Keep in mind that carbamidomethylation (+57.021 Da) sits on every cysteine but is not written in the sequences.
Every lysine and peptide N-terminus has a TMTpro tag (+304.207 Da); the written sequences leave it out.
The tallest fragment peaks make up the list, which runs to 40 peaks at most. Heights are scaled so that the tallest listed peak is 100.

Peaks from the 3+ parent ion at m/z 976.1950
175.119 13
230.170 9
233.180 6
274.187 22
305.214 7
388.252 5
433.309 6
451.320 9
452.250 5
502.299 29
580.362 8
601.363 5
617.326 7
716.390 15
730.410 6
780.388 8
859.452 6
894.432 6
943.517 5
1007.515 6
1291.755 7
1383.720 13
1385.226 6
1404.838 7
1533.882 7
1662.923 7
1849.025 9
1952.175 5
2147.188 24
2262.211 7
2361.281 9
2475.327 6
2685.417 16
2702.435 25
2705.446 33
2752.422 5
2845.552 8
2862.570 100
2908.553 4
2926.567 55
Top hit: M[+15.9949]VNN[+0.9840]NLASVEELKEIDVEVR - 75%; else M[+15.9949]VN[+0.9840]NNLASVEELKEIDVEVR - 20%
From protein: Pyruvate dehydrogenase E1 component subunit alpha (PDHA1, A0A9F5N4L9) | Organism: Python bivittatus | Neutral mass: 2925.563 Da
Fragment annotation for the first candidate: y1 175.119 | y2 274.187 | tag ion 305.214 | b1 452.250 | y4 502.299 | b3-CH4SO 601.363 | y5 617.326 | b4-CH4SO 716.390 | y6 730.410 | b4 780.388 | y7 859.452 | b5 894.432 | b6-CH4SO 943.517 | b6 1007.515 | y8 1291.755 | y9 1404.838 | y10 1533.882 | y11 1662.923 | y13 1849.025 | y16 2147.188 | y17 2262.211 | b16-CH4SO 2361.281 | y19 2475.327 | p 2926.567

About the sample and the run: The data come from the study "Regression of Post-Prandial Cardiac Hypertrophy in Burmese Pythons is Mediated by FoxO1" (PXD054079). Source organism: Python bivittatus. The sample: material: heart ventricle tissue; mixed: pooled feeding timepoints (TMT multiplex). Proteins were proteolysed with trypsin. Data were collected on Q Exactive HF-X. Fragment m/z values are singly charged equivalents where a charge could be assigned, and as recorded otherwise.